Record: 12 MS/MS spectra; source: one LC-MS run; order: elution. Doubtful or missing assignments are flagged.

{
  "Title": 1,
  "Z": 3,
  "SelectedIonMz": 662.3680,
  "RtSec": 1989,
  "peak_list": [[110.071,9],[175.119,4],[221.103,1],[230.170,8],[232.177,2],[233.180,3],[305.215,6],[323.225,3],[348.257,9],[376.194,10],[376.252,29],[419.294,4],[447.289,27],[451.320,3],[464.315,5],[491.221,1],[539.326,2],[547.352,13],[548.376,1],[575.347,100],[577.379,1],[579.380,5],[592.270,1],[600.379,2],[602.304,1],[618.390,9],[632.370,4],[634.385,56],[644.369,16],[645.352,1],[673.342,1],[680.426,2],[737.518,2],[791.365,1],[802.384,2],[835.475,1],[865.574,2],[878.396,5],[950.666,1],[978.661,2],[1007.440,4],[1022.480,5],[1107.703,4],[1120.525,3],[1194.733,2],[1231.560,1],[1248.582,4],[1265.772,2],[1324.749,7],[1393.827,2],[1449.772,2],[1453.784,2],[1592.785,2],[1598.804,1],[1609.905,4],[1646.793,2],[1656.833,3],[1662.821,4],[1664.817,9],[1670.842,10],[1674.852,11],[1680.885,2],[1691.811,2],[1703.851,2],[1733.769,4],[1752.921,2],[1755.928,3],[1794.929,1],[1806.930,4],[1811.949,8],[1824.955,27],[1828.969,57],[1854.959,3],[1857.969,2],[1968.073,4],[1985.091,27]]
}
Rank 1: [+304.2071]-K[+304.2071]QLESAQTDSNR - 90%
Modified residues: a TMTpro tag on the N-terminus and a TMTpro tag on K1
Formula: C70[13C]14H143N21[15N]4O29
Error: -0.7 ppm
Protein: Kinesin heavy chain isoform 5C (Kif5c, P56536)
Annotation: 1985.091 = precursor+, 376.194 = y3+, 305.215 = cleaved tag, 878.396 = y8+, 1248.582 = y11+, 1609.905 = b9+, 1007.440 = y9+, 1107.703 = b4+, 175.119 = y1+, 1120.525 = y10+, 1194.733 = b5+, 737.518 = b1+, 865.574 = b2+, 1265.772 = b6+, 1393.827 = b7+, 978.661 = b3+, 791.365 = y7+, 1231.560 = y11-NH3+, 592.270 = y5+, 950.666 = a3+, 491.221 = y4+

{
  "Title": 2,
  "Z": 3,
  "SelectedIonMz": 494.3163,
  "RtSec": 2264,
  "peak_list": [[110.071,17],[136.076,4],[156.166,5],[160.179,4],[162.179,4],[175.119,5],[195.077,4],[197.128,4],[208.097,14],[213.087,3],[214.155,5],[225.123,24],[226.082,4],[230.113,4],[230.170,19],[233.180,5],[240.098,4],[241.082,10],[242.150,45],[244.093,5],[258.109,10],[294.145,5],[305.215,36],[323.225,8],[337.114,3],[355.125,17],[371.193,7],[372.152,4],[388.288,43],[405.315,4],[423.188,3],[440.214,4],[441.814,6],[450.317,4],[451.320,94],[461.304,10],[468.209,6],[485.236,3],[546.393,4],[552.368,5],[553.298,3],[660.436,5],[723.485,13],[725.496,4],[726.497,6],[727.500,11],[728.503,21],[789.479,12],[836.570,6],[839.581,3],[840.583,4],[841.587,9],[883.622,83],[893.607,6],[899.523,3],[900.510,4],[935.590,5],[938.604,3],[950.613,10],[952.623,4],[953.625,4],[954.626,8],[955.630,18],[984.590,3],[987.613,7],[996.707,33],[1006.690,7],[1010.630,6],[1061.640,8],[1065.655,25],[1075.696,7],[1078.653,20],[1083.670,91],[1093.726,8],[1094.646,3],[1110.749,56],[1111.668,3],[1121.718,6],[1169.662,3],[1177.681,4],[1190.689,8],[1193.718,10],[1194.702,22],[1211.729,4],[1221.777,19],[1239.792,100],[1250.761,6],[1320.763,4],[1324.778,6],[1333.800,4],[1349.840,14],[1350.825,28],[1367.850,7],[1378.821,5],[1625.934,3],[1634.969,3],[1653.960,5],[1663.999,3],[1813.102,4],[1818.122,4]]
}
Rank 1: LQENLK[+304.2071]K[+304.2071] - 99%
Modified residues: a TMTpro tag on K6 and a TMTpro tag on K7
Formula: C54[13C]14H119N13[15N]4O18
Error: +0.0 ppm
Protein: (E3-independent) E2 ubiquitin-conjugating enzyme (Ube2o, A0A8I6A0W6)
Annotation: 1239.792 = y5+, 451.320 = y1+, 883.622 = y2+, 1110.749 = y4+, 242.150 = b2+, 305.215 = cleaved tag, 996.707 = y3+, 1350.825 = y6-NH3+, 225.123 = b2-NH3+, 1221.777 = y5-H2O+, 1349.840 = y6-H2O+, 789.479 = int. ENLK[+304.2071], 258.109 = int. QE, 1093.726 = y4-NH3+, 1367.850 = y6+, 371.193 = b3+, 468.209 = b4-NH3+, 660.436 = int. NLK[+304.2071], 244.093 = int. EN, 214.155 = a2+, 240.098 = int. QE-H2O, 230.113 = int. QE-CO, 372.152 = int. QEN, 546.393 = int. LK[+304.2071], 226.082 = int. EN-H2O, 485.236 = b4+

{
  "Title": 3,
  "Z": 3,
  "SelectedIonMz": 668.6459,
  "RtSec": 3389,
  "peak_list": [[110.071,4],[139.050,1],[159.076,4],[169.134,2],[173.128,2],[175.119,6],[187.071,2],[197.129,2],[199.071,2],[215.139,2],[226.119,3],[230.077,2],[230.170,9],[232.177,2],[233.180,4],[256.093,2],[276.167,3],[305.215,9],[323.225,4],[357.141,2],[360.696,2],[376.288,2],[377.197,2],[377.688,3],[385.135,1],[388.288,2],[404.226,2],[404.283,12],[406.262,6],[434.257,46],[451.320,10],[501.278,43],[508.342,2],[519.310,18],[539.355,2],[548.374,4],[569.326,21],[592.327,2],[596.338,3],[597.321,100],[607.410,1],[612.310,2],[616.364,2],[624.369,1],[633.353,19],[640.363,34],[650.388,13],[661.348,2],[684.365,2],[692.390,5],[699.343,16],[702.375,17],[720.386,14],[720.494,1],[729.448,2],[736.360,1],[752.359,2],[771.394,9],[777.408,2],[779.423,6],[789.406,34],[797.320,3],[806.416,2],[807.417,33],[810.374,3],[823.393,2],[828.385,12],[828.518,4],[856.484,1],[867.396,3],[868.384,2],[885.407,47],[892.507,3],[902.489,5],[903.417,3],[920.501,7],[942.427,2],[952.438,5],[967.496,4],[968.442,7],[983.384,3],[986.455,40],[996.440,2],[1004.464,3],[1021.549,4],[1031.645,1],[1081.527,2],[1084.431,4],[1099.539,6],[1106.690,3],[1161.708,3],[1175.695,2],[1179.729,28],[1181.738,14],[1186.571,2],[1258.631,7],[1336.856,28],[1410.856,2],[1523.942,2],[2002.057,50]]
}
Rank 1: [+304.2071]-VDNSSLTGES[+79.9663]EPQTR - 95%
Modified residues: a TMTpro tag on the N-terminus and phosphorylation on S10
Formula: C72[13C]7H132N21[15N]2O35P
Error: -0.5 ppm
Annotation: 885.407 = y8-H3PO4+, 501.278 = y4+, 986.455 = y9-H3PO4+, 789.406 = b5-H2O+, 807.417 = b5+, 633.353 = b3+, 519.310 = b2+, 702.375 = b4-H2O+, 699.343 = y6-H3PO4+, 720.386 = b4+, 404.283 = b1+, 828.385 = y7-H3PO4+, 305.215 = cleaved tag, 920.501 = b6+, 1099.539 = y10-H3PO4+, 779.423 = a5+, 175.119 = y1+, 902.489 = b6-H2O+, 692.390 = a4+, 1021.549 = b7+, 1084.431 = y9+, 983.384 = y8+, 797.320 = y6+, 276.167 = y2+, 892.507 = a6+, 376.288 = a1+, 1186.571 = y11-H3PO4+, 404.226 = y3+, 612.310 = y5-H2O+

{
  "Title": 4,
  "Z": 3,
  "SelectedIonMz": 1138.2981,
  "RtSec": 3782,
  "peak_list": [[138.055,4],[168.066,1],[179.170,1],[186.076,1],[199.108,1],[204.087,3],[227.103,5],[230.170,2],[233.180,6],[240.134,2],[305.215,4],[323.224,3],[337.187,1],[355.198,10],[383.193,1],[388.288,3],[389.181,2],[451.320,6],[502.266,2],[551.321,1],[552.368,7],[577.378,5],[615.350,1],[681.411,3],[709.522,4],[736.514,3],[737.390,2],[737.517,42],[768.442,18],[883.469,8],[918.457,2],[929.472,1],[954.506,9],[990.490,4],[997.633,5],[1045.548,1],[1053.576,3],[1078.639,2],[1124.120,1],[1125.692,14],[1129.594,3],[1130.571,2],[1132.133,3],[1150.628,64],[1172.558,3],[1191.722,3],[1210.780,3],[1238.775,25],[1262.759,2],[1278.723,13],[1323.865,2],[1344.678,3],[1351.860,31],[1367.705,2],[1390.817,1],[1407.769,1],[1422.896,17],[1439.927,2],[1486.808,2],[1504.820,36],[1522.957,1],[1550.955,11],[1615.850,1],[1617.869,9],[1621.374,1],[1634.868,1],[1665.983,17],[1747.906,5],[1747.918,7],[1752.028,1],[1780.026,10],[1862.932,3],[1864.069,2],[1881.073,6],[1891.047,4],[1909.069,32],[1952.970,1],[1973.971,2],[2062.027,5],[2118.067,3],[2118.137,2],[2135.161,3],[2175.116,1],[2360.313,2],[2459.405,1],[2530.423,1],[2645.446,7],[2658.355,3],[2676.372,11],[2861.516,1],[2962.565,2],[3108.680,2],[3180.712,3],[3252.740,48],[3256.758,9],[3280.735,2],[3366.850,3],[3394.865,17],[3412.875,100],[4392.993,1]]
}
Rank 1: K[+304.2071]PYQLIAQDNEPEK[+304.2071]PVADSETK[+304.2071] - 80%; [+304.2071]-KPYQLIAQDNEPEK[+304.2071]PVADSETK[+304.2071] - 10%
Protein: Excitatory amino acid transporter 1 (Slc1a3, P24942)
Annotation (top candidate): 3412.875 = precursor+, 1150.628 = y8+, 768.442 = y4+, 954.506 = y6+, 883.469 = y5+, 552.368 = y2+, 2645.446 = b18+, 451.320 = y1+, 305.215 = cleaved tag, 1053.576 = y7+, 1132.133 = b14++, 681.411 = y3+, 2360.313 = b15+, 2962.565 = b21+, 2530.423 = b17+, 2861.516 = b20+

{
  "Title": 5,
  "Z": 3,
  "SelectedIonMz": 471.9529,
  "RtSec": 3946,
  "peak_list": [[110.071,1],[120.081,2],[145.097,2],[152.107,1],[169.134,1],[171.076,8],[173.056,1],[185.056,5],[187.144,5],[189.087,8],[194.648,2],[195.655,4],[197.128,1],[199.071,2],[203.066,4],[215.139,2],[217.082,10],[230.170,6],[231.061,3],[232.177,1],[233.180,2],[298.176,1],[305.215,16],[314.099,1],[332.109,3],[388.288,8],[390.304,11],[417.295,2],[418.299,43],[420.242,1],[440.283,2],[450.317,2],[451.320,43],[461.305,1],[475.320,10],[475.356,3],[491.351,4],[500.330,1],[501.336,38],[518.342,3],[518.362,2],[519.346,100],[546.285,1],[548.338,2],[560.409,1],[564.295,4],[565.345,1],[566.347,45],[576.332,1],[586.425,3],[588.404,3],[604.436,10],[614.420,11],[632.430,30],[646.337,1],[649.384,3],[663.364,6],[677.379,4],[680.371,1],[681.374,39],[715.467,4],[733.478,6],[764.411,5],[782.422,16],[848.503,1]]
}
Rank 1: [+304.2071]-ITITN[+0.9840]DK[+304.2071] - 99%
Modified residues: a TMTpro tag on the N-terminus, deamidation on N5 and a TMTpro tag on K7
Formula: C50[13C]14H110N10[15N]4O20
Error: -0.2 ppm
Annotation: 519.346 = b2+, 566.347 = y2+, 418.299 = b1+, 451.320 = y1+, 681.374 = y3+, 501.336 = b2-H2O+, 632.430 = b3+, 305.215 = cleaved tag, 782.422 = y4+, 614.420 = b3-H2O+, 390.304 = a1+, 604.436 = a3+, 217.082 = int. TN[+0.9840], 189.087 = int. TN[+0.9840]-CO, 733.478 = b4+, 663.364 = y3-H2O+, 764.411 = y4-H2O+, 187.144 = int. TI-CO, 715.467 = b4-H2O+, 491.351 = a2+, 203.066 = int. N[+0.9840]D-CO, 332.109 = int. TN[+0.9840]D, 231.061 = int. N[+0.9840]D, 215.139 = int. TI, 199.071 = int. TN[+0.9840]-H2O, 548.338 = y2-H2O+, 197.128 = int. TI-H2O, 314.099 = int. TN[+0.9840]D-H2O, 848.503 = b5+

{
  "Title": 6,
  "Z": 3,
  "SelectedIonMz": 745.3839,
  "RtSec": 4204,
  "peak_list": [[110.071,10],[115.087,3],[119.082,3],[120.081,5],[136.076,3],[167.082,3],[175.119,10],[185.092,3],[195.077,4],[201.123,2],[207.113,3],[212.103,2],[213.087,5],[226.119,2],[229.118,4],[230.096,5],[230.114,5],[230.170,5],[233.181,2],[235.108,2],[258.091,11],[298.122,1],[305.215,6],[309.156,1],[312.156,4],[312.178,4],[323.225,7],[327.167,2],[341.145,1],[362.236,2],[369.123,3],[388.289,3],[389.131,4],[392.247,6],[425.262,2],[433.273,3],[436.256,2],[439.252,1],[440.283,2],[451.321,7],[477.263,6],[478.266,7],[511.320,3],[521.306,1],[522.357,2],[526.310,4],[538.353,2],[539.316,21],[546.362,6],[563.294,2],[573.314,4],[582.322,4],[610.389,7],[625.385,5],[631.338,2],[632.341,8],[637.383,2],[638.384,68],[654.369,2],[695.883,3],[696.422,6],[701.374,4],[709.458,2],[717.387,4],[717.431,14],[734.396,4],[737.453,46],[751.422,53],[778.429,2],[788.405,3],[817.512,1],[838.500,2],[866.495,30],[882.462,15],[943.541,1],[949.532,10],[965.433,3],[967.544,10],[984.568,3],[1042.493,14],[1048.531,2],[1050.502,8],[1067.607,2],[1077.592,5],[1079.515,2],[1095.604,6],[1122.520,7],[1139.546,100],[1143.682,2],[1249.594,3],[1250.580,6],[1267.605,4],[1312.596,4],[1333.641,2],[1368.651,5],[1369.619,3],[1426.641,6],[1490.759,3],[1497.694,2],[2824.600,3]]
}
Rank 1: [+304.2071]-SFVVETQPC[+57.0215]MPQTLHR - 99%
Modified residues: a TMTpro tag on the N-terminus and carbamidomethylation on C9
Formula: C91[13C]7H157N25[15N]2O28S2
Error: -0.4 ppm
Annotation: 1139.546 = y9+, 638.384 = b3+, 751.422 = y6+, 737.453 = b4+, 866.495 = b5+, 539.316 = b2+, 882.462 = y7+, 1042.493 = y8+, 258.091 = int. PC[+57.0215], 967.544 = b6+, 949.532 = b6-H2O+, 110.071 = H immonium, 175.119 = y1+, 1122.520 = y9-NH3+, 610.389 = a3+, 392.247 = b1+, 1095.604 = b7+, 1250.580 = y10-NH3+, 305.215 = cleaved tag, 230.114 = int. TQ, 1077.592 = b7-H2O+, 120.081 = F immonium, 230.096 = int. PC[+57.0215]-CO, 1368.651 = y11+, 229.118 = int. VE, 1267.605 = y10+, 734.396 = y6-NH3+, 312.178 = y2+, 526.310 = y4+, 389.131 = int. PC[+57.0215]M, 1249.594 = y10-H2O+, 511.320 = a2+, 425.262 = y3+, 709.458 = a4+, 654.369 = y5+, 838.500 = a5+, 212.103 = int. TQ-H2O, 226.119 = int. QP, 327.167 = int. TQP, 1497.694 = y12+, 201.123 = int. VE-CO, 1067.607 = a7+, 521.306 = b2-H2O+, 309.156 = int. TQP-H2O

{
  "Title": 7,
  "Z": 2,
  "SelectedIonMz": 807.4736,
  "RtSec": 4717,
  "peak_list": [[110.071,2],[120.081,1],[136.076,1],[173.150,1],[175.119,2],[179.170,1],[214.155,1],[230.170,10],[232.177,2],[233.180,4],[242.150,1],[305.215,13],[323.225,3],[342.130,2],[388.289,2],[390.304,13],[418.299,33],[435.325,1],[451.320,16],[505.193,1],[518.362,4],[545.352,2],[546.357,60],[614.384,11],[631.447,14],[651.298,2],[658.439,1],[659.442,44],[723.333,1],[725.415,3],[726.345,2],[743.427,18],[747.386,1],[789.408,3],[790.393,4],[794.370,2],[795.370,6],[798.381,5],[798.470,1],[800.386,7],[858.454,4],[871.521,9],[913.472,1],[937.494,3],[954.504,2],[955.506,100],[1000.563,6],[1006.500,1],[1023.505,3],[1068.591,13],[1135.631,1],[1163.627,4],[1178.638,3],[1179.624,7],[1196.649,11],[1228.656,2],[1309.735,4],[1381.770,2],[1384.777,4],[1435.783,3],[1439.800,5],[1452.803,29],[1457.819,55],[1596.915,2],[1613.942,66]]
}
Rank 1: [+304.2071]-IQIPDEYK[+304.2071] - 99%
Modified residues: a TMTpro tag on the N-terminus and a TMTpro tag on K8
Formula: C62[13C]14H122N12[15N]4O21
Error: +0.3 ppm
Protein: Neural cell adhesion molecule L1 (L1cam, Q05695)
Annotation: 955.506 = y5+, 1613.942 = precursor+, 546.357 = b2+, 659.442 = b3+, 418.299 = b1+, 743.427 = y3+, 451.320 = y1+, 631.447 = a3+, 390.304 = a1+, 1068.591 = y6+, 305.215 = cleaved tag, 614.384 = y2+, 1196.649 = y7+, 871.521 = b5+, 1179.624 = y7-NH3+, 1000.563 = b6+, 858.454 = y4+, 518.362 = a2+, 1163.627 = b7+, 725.415 = y3-H2O+, 937.494 = y5-H2O+, 1178.638 = y7-H2O+, 342.130 = int. PDE, 505.193 = int. PDEY, 798.470 = precursor-H2O++, 136.076 = Y immonium, 214.155 = int. QI-CO, 242.150 = int. QI, 1135.631 = a7+

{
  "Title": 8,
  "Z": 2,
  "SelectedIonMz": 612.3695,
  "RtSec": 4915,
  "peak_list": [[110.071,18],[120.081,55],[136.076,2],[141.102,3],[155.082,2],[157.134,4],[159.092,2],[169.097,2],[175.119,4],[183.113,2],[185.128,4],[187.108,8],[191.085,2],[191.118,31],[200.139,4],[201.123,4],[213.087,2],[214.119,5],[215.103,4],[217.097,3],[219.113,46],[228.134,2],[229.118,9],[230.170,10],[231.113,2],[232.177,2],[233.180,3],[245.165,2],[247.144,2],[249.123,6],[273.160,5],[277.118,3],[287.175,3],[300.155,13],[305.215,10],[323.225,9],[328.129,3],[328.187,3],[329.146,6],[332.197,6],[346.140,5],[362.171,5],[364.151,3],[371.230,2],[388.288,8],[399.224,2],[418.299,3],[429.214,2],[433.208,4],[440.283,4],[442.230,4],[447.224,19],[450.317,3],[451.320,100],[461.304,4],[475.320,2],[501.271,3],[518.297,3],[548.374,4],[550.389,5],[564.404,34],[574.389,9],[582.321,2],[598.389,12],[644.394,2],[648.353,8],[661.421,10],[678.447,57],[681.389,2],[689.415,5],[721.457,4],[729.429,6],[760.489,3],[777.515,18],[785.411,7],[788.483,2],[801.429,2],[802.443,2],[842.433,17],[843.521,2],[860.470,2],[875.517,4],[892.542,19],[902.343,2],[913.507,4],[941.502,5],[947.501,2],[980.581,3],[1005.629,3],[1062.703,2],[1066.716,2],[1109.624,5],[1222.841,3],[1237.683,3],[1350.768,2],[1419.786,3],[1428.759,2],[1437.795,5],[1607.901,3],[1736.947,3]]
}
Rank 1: FALDVNIK[+304.2071] - 99%
Modified residues: a TMTpro tag on K8
Formula: C51[13C]7H95N11[15N]2O15
Error: -0.1 ppm
Annotation: 451.320 = y1+, 678.447 = y3+, 120.081 = F immonium, 219.113 = b2+, 564.404 = y2+, 191.118 = a2+, 447.224 = b4+, 892.542 = y5+, 777.515 = y4+, 300.155 = int. ALD, 305.215 = cleaved tag, 661.421 = y3-NH3+, 229.118 = int. LD, 187.108 = int. DV-CO, 332.197 = b3+, 329.146 = int. DVN, 214.119 = int. VN, 215.103 = int. DV, 200.139 = int. NI-CO, 875.517 = y5-NH3+, 185.128 = int. AL, 442.230 = int. LDVN, 157.134 = int. AL-CO, 201.123 = int. LD-CO, 760.489 = y4-NH3+, 1005.629 = y6+, 328.187 = int. LDV, 429.214 = b4-H2O+, 399.224 = int. ALDV, 228.134 = int. NI

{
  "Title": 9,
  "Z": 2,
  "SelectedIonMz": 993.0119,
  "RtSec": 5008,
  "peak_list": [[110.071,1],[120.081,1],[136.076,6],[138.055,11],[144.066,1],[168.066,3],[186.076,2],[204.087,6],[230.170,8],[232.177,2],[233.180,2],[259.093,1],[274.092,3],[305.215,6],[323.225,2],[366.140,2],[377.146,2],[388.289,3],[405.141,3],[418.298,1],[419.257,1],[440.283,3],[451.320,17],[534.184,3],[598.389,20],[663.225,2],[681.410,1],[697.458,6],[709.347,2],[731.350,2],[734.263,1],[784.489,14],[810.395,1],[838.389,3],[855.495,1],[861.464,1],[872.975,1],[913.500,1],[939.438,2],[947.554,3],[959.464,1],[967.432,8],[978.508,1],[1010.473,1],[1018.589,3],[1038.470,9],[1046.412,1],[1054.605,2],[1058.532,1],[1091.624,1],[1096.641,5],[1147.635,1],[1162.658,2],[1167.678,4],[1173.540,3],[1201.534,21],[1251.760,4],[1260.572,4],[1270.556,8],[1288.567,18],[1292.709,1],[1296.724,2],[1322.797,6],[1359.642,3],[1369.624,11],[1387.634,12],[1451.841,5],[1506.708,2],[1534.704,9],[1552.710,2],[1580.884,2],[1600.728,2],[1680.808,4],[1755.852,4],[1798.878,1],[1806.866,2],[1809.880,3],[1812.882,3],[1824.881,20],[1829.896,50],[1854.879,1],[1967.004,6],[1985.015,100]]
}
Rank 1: [+304.2071]-SN[-17.0265]GYEEAYSVFK[+304.2071] - 70%
Annotation: 1985.015 = precursor+, 1201.534 = b8+, 598.389 = y2+, 1288.567 = b9+, 451.320 = y1+, 784.489 = y4+, 1387.634 = b10+, 1369.624 = b10-H2O+, 1534.704 = b11+, 1038.470 = b7+, 1270.556 = b9-H2O+, 967.432 = b6+, 697.458 = y3+, 305.215 = cleaved tag, 136.076 = Y immonium, 1260.572 = a9+, 1173.540 = a8+, 1359.642 = a10+, 947.554 = y5+, 838.389 = b5+, 1018.589 = y6+, 709.347 = b4+, 939.438 = a6+, 1506.708 = a11+, 120.081 = F immonium, 1147.635 = y7+, 1010.473 = a7+, 810.395 = a5+

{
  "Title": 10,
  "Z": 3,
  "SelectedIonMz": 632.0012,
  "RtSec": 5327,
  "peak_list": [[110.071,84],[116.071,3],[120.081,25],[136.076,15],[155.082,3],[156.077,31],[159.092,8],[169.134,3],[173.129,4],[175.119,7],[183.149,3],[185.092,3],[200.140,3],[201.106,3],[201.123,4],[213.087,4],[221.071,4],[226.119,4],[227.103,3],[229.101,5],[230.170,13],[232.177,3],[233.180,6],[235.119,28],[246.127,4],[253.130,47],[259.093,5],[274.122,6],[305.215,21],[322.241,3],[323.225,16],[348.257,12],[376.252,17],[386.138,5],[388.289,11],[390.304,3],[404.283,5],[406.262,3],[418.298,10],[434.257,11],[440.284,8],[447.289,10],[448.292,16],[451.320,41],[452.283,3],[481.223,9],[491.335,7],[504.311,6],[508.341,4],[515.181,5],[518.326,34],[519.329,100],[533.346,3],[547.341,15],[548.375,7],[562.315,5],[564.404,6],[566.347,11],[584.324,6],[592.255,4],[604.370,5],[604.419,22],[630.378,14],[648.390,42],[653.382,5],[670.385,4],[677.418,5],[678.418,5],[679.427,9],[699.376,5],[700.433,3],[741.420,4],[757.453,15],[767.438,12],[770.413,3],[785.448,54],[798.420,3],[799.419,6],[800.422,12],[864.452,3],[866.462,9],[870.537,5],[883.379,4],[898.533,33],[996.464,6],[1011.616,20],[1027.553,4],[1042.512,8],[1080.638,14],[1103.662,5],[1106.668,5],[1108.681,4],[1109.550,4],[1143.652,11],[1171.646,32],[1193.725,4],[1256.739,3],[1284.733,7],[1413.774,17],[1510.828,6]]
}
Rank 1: [+304.2071]-EITHLLC[+57.0215]IEPMPH - 99%
Modified residues: a TMTpro tag on the N-terminus and carbamidomethylation on C7
Formula: C78[13C]7H137N19[15N]2O23S2
Error: +0.2 ppm
Annotation: 110.071 = H immonium, 785.448 = b4+, 253.130 = y2+, 648.390 = b3+, 898.533 = b5+, 1171.646 = b7+, 156.077 = y1+, 235.119 = y2-H2O+, 305.215 = cleaved tag, 1011.616 = b6+, 1413.774 = b9+, 757.453 = a4+, 547.341 = b2+, 630.378 = b3-H2O+, 767.438 = b4-H2O+, 1143.652 = a7+, 434.257 = b1+, 481.223 = y4+, 1284.733 = b8+, 996.464 = y8+, 1510.828 = b10+, 870.537 = a5+, 592.255 = y5-H2O+, 883.379 = y7+, 1109.550 = y9+, 406.262 = a1+, 1256.739 = a8+

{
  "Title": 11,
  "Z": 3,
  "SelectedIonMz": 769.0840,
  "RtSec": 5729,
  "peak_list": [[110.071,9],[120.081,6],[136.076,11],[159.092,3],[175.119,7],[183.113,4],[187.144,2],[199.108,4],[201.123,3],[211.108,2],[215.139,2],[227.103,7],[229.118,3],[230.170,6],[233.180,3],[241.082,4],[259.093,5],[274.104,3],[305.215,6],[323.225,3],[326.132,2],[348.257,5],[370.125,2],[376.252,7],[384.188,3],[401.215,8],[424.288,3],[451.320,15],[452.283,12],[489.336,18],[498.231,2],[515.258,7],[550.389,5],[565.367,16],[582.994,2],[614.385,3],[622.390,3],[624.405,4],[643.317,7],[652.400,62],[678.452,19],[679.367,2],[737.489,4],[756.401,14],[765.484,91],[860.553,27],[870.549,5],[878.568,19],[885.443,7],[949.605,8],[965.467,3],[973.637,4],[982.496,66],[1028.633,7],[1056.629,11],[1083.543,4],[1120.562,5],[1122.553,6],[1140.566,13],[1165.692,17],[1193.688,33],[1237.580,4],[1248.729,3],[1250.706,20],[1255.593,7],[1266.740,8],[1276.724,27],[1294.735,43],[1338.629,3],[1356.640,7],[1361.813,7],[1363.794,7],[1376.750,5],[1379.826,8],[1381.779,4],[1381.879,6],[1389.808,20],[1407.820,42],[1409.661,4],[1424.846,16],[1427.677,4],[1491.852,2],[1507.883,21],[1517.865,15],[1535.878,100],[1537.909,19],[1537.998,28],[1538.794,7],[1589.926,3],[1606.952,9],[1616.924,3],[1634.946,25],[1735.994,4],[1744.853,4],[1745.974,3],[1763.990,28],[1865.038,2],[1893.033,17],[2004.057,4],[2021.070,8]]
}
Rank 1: [+304.2071]-ALYLIATN[+0.9840]GTPELQNPER - 99%
Modified residues: a TMTpro tag on the N-terminus and deamidation on N8
Formula: C96[13C]7H166N24[15N]2O33
Error: +0.7 ppm
Protein: Serine/threonine-protein kinase PAK 3 (Pak3, Q62829)
Annotation: 765.484 = b4+, 982.496 = y8+, 652.400 = b3+, 860.553 = b5-H2O+, 878.568 = b5+, 489.336 = b2+, 756.401 = y6+, 1140.566 = y10+, 136.076 = Y immonium, 949.605 = b6+, 401.215 = y3+, 1255.593 = y11+, 515.258 = y4+, 885.443 = y7+, 1356.640 = y12+, 376.252 = b1+, 175.119 = y1+, 643.317 = y5+, 305.215 = cleaved tag, 1122.553 = y10-H2O+, 348.257 = a1+, 737.489 = a4+, 1083.543 = y9+, 1237.580 = y11-H2O+, 1409.661 = y13-H2O+, 1427.677 = y13+, 624.405 = a3+, 1338.629 = y12-H2O+, 384.188 = y3-NH3+, 274.104 = int. TN[+0.9840]G, 965.467 = y8-NH3+, 498.231 = y4-NH3+

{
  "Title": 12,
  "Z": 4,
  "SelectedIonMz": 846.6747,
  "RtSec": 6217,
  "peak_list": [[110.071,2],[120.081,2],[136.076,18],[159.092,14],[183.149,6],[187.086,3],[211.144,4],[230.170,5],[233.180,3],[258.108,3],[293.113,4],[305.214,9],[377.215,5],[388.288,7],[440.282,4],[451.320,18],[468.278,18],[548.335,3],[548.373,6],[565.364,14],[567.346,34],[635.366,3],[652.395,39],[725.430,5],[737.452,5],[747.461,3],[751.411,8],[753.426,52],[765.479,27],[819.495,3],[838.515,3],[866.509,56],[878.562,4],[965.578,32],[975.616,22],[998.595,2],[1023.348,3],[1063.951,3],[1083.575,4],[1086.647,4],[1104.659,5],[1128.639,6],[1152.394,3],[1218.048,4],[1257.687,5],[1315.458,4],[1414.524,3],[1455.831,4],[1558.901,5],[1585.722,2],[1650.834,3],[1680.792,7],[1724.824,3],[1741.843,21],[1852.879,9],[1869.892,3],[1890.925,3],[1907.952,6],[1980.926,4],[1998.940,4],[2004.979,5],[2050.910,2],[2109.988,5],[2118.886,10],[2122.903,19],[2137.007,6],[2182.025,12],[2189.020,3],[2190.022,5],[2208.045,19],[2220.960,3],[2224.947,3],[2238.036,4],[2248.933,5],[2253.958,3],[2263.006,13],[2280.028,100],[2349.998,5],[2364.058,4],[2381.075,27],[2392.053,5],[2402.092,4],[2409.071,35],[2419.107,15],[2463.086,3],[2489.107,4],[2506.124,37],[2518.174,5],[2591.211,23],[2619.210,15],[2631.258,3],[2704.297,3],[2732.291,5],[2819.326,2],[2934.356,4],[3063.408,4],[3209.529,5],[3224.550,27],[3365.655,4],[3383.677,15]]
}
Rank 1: [+304.2071]-YVWLVYEQEQPLNC[+57.0215]DEPILSNK[+304.2071] and a calcium ion in place of two protons (+37.947 Da), position not fixed by the fragments - 90%
Protein: Phosphatidylethanolamine-binding protein 1 (Pebp1, P31044)
Annotation: 2280.028 = b15+, 866.509 = b4+, 753.426 = b3+, 652.395 = y3+, 2506.124 = b17+, 2409.071 = b16+, 567.346 = b2+, 965.578 = b5+, 2381.075 = a16+, 765.479 = y4+, 2591.211 = a18+, 975.616 = y6+, 136.076 = Y immonium, 468.278 = b1+, 451.320 = y1+, 2419.107 = y17+, 3383.677 = precursor+, 2619.210 = b18+, 159.092 = W immonium, 565.364 = y2+, 2263.006 = b15-NH3+, 305.214 = cleaved tag, 1680.792 = b10+, 183.149 = int. PL-CO, 1128.639 = b6+, 2392.053 = b16-NH3+, 2004.979 = b13+, 1257.687 = b7+, 725.430 = a3+, 2109.988 = y15-NH3+, 1104.659 = y7+, 2518.174 = y18+, 2732.291 = b19+, 1086.647 = y7-H2O+, 878.562 = y5+, 2238.036 = y16-H2O+, 2402.092 = y17-NH3+, 211.144 = int. PL, 1980.926 = y14-H2O+, 2489.107 = b17-NH3+, 293.113 = int. YE, 1998.940 = y14+, 440.282 = a1+, 2704.297 = a19+, 548.335 = y2-NH3+, 635.366 = y3-NH3+, 258.108 = int. EQ, 838.515 = a4+, 1890.925 = b12+, 747.461 = y4-H2O+, 2631.258 = y19+, 2819.326 = b20+

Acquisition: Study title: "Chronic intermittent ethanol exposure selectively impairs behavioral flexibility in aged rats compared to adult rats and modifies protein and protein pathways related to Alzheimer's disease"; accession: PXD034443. organism=Rattus norvegicus. Enzyme: trypsin. What were the spectra measured on? Q Exactive HF.